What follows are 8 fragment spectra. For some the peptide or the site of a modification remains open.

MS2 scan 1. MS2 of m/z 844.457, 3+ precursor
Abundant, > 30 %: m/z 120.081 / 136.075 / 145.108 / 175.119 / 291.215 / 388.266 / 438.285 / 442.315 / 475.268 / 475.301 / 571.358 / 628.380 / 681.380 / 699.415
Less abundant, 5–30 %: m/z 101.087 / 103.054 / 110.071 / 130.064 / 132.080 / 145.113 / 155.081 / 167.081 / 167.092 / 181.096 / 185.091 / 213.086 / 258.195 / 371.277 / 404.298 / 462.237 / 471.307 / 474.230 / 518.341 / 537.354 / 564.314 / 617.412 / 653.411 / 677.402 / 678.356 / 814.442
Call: (itraq4)-IIAEGAN(deam)GPTTPEADK(itraq4)IFLER (confidence 90%)
Formula: C107[13C]6H183N27[15N]2O36
Share of listed intensity explained: 44%
Annotated peaks: 120.081 = immonium F, 145.108 = cleaved tag, 175.119 = y1, 258.195 = b1, 371.277 = b2, 442.315 = b3, 475.301 = y6^2+, 564.314 = y4, 571.358 = b4, 628.380 = b5, 677.402 = y5, 681.380 = y10^2+, 699.415 = b6, 814.442 = b7

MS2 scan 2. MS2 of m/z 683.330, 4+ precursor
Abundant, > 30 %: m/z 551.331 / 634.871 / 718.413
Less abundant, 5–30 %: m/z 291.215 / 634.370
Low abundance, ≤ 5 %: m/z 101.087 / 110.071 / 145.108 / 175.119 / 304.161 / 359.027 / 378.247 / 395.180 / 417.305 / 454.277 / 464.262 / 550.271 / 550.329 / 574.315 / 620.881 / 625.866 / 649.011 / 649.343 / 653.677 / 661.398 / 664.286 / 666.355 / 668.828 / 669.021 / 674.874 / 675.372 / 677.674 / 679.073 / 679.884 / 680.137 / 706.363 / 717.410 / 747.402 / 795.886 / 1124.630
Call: (itraq4)-DEREDITHTYK(itraq4)YPEGSSEER with an M+1 precursor (confidence 60%)
Annotated peaks: 110.071 = immonium H, 145.108 = cleaved tag, 175.119 = y1, 304.161 = y2, 395.180 = b5^2+, 664.286 = y6

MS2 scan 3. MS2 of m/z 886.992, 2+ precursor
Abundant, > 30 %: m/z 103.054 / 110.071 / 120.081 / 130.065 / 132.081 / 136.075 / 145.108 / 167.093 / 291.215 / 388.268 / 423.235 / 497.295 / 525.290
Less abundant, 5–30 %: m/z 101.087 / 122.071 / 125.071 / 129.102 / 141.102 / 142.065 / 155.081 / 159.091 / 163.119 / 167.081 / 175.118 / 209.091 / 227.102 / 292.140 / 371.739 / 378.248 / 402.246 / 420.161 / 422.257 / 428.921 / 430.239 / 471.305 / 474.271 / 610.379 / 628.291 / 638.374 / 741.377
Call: (itraq4)-VSH(cam)LLGINVTDFTR (confidence 40%)
Annotated peaks: 110.071 = immonium H, 120.081 = immonium F, 145.108 = cleaved tag, 175.118 = y1, 423.235 = y3, 497.295 = a3, 525.290 = b3, 610.379 = a4, 638.374 = b4

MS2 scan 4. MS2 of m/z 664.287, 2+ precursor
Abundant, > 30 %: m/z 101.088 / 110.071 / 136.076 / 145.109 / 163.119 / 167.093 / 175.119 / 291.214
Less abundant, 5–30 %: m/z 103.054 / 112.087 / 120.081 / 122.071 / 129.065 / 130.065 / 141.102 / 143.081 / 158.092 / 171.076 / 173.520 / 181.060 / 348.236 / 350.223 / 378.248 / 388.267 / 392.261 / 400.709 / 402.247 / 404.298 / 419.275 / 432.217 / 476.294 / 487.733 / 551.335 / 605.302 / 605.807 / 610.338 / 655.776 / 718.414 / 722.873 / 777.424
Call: (itraq4)-YQC(cam)YC(pam)YGR (confidence 25%)
Annotated peaks: 112.087 = immonium R-17, 136.076 = immonium Y, 145.109 = cleaved tag, 158.092 = y1-17, 175.119 = y1, 655.776 = precursor-17^2+

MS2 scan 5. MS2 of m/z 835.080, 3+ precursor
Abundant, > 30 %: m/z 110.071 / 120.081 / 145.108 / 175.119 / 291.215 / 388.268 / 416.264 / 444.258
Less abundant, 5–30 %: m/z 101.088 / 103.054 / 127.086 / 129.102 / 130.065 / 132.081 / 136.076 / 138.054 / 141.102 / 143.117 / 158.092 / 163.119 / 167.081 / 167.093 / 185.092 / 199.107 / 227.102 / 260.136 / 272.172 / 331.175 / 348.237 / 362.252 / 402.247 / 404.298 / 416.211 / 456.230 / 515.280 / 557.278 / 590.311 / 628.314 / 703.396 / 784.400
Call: (itraq4)-MASVGLSDIAMDTTVTHATSHGR with an M+1 precursor (confidence 90%)
Formula: C100[13C]3H172N31[15N]O36S2
Share of listed intensity explained: 29%
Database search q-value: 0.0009
Protein's organism: Homo sapiens
Annotated peaks: 110.071 = immonium H, 145.108 = cleaved tag, 158.092 = y1-17, 175.119 = y1, 416.211 = b3-18, 456.230 = y4, 515.280 = b4-18, 557.278 = y5, 590.311 = b5, 628.314 = y6, 703.396 = b6

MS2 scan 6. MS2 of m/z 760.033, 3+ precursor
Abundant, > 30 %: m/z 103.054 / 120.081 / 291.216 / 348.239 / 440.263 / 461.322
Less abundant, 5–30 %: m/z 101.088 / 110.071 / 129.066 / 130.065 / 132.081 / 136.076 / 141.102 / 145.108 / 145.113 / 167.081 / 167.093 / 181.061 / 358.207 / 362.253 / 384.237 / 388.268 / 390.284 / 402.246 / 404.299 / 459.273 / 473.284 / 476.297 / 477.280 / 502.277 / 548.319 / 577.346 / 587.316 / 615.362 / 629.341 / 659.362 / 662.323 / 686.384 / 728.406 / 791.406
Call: (itraq4)-SLQWM(ox)AGGTFTGEALQ(deam)YTR (confidence 20%); or (itraq4)-SLQWM(ox)AGGTFTGEALQYTR with an M+1 precursor (confidence 5%)
Annotated peaks, assuming the first: 120.081 = immonium F, 136.076 = immonium Y, 145.108 = cleaved tag, 473.284 = b3, 659.362 = b4

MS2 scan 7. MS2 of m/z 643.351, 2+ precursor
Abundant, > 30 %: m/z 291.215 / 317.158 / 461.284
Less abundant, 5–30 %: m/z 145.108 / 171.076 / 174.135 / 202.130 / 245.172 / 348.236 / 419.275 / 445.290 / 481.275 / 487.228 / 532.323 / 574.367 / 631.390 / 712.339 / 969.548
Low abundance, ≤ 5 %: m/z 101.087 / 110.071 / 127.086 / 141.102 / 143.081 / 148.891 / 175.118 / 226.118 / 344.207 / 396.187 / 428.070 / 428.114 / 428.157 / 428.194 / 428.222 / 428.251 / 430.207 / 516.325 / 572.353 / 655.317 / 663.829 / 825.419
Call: (itraq4)-GDP(ox)GPAGLP(ox)GK(itraq4) (confidence 90%)
Formula: C50[13C]6H92N14[15N]2O18
Share of listed intensity explained: 75%
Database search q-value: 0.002
Protein's organism: Homo sapiens
Annotated peaks: 143.081 = internal P(ox)G-28, 145.108 = cleaved tag, 171.076 = internal P(ox)G, 174.135 = a1, 202.130 = b1, 226.118 = internal GPA, 291.215 = y1, 317.158 = b2, 348.236 = y2, 396.187 = internal P(ox)GPAG, 430.207 = b3, 461.284 = y3, 487.228 = b4, 574.367 = y4, 631.390 = y5, 655.317 = b6, 712.339 = b7, 825.419 = b8, 969.548 = y9

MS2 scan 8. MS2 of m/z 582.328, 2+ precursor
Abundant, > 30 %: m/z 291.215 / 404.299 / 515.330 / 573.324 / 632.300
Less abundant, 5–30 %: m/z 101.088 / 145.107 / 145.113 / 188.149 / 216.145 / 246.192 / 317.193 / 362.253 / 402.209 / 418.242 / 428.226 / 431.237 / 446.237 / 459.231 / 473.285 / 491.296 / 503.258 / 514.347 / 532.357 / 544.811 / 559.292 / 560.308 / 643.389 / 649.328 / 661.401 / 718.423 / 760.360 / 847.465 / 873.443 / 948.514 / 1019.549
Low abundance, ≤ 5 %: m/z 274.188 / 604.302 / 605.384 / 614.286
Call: (itraq4)-ATEE(cam)QLK(itraq4) (confidence 55%); or (itraq4)-ATE(cam)EQLK(itraq4) (confidence 20%)
Annotated peaks, assuming the first: 188.149 = a1, 216.145 = b1, 274.188 = y1-17, 291.215 = y1, 317.193 = b2, 404.299 = y2, 418.242 = a3, 428.226 = b3-18, 446.237 = b3, 514.347 = y3-18, 515.330 = y3-17, 532.357 = y3, 573.324 = precursor-18^2+, 604.302 = a4, 614.286 = b4-18, 632.300 = b4, 718.423 = y4, 760.360 = b5, 847.465 = y5, 873.443 = b6, 948.514 = y6

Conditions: This sample is of Homo sapiens origin. The study examines the proteomic basis of intracranial aneurysm formation, rupture and subsequent cerebral vasospasm. Pooled brain vessel tissue and serum from three patient subgroups with intracranial aneurysm and a control group without cerebrovascular disorder were compared by iTRAQ labelling, with each run holding all four groups. Sample details: material: brain vessel tissue; groups in itraq mix: control and three intracranial aneurysm subgroups (pooled). The protein sample was treated with trypsin for digestion. The instrument was LTQ Orbitrap, and the fragmentation method was HCD.